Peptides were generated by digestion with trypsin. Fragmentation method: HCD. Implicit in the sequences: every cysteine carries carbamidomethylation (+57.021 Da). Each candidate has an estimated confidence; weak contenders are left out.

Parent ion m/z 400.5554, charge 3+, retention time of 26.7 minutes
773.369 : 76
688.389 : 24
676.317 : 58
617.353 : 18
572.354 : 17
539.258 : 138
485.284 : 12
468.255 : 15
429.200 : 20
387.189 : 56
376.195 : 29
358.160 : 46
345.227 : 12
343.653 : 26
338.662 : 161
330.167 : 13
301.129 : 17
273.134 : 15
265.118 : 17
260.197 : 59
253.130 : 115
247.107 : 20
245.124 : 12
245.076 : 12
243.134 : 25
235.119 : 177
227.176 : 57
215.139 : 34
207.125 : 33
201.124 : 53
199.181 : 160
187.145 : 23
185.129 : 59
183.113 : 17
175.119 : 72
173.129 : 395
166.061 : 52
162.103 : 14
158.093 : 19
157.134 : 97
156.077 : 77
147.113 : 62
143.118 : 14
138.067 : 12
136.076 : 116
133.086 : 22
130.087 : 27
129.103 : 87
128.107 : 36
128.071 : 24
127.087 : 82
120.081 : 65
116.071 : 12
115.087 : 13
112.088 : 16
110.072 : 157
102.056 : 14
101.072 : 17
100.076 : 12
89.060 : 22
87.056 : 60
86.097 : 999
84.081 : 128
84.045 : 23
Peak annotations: 86.097 imm L/I | 87.056 imm N | 110.072 imm H | 112.088 imm R-NH3 | 136.076 imm Y | 158.093 y1-NH3 | 173.129 a2 | 175.119 y1 | 183.113 b2-H2O | 199.181 int(LL-CO) | 201.124 b2 | 207.125 int(PH-CO) | 227.176 int(LL) | 235.119 int(PH) | 245.124 y2-NH3 | 273.134 int(HY-CO) | 301.129 int(HY) | 338.662 y5(2+) | 376.195 y3 | 387.189 y6(2+) | 539.258 y4 | 676.317 y5 | 773.369 y6
Ranking:
1. SLLLPHYNSR 0.50
2. SILLPHYNSR 0.50